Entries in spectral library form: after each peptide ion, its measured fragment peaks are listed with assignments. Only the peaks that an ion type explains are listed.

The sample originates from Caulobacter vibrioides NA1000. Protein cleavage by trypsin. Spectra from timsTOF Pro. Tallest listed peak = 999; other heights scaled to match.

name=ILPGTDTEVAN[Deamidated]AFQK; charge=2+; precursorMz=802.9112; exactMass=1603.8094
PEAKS
    422.239  22 [y3]
    608.302  38 [y5]
    679.338  28 [y6]
    680.826  65 [y13-H2O^2+]
    1008.500  42 [y9]
    1123.517  26 [y10]
    1281.605  15 [y12]
    1378.648  999 [y13]
    1491.731  65 [y14]
//
Confidence: probable, 95%